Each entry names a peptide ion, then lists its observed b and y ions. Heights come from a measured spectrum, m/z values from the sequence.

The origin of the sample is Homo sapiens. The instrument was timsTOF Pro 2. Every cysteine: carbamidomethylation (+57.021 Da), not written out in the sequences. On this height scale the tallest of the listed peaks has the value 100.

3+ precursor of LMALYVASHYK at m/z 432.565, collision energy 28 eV
245.132 44 b2
310.176 52 y2
316.169 66 b3
447.235 39 y3
534.267 40 y4
605.304 100 y5
704.373 45 y6
867.436 99 y7
980.520 61 y8

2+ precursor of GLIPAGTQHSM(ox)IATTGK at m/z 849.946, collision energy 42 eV
305.182 53 y3
406.230 78 y4
509.308 100 b6
610.356 42 b7
824.418 57 y8

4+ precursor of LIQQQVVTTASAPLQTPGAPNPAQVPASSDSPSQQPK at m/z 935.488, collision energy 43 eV
244.166 59 y2
614.794 100 y12^2+
710.420 50 b6
771.400 7 y7
809.488 48 b7
910.536 37 b8
917.950 48 y18^2+
1011.583 33 b9
1030.506 19 y21^2+
1131.528 35 y11
1169.652 67 b11
1228.580 62 y12

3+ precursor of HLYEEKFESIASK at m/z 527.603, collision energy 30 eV
251.150 72 b2
305.182 98 y3
418.266 53 y4
505.298 59 y5
582.272 95 b9^2+
634.341 58 y6
672.299 36 b5
722.372 58 y12^2+
781.409 100 y7
800.394 40 b6

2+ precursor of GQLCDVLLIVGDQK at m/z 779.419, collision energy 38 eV
299.171 27 b3
390.198 100 y3
447.220 29 y4
459.202 25 b4
546.288 32 y5
574.229 30 b5
659.372 39 y6
673.297 29 b6
772.456 40 y7
786.381 21 b7
885.540 23 y8
899.466 25 b8
984.609 27 y9
1012.550 24 b9
1099.636 31 y10
1259.666 27 y11
1372.750 8 y12

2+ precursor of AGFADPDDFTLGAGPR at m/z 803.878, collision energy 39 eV
276.134 86 b3
329.193 36 y3
347.171 100 b4
400.230 11 y4
457.252 42 y5
462.198 77 b5
559.251 11 b6
570.336 36 y6
671.383 54 y7
674.278 34 b7
789.305 26 b8
818.452 57 y8
933.479 34 y9
936.373 28 b9
1048.506 31 y10
1145.559 90 y11
1150.505 22 b11
1207.527 9 b12
1260.585 38 y12
1278.564 33 b13
1331.623 30 y13

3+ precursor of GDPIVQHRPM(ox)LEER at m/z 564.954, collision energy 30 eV
270.108 47 b3
304.162 42 y2
473.742 54 y7^2+
542.272 47 y8^2+
606.301 87 y9^2+
655.835 61 y10^2+
712.377 100 y11^2+
760.904 34 y12^2+
790.376 42 y6

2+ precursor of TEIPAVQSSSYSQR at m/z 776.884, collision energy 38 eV
344.182 71 b3
611.340 89 b6
739.398 100 b7
814.369 66 y7
826.430 61 b8
942.428 51 y8
1041.496 89 y9
1112.533 57 y10
1209.586 55 y11

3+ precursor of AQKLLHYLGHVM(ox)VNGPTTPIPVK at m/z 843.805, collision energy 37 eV
343.234 55 y3
441.282 60 b4
553.371 18 y5
554.366 53 b5
630.864 5 b11^2+
635.347 39 y12^2+
704.382 42 b12^2+
839.448 100 b15^2+
989.022 79 b18^2+
1023.583 36 y10
1037.549 52 b19^2+
1122.652 60 y11

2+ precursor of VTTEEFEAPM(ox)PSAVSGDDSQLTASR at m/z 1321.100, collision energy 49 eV
547.320 100 y5
836.367 7 b7
907.404 52 b8
1049.486 54 y10
1136.518 32 y11
1306.623 39 y13
1637.744 49 y16

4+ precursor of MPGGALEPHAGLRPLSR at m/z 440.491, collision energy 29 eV
375.235 50 y3
435.269 53 y8^2+
472.288 24 y4
503.799 50 y9^2+
552.325 5 y10^2+
616.847 100 y11^2+
673.389 60 y12^2+
737.418 43 y14^2+
749.403 40 b15^2+
765.929 38 y15^2+
869.532 20 y8
1006.590 25 y9
1103.643 23 y10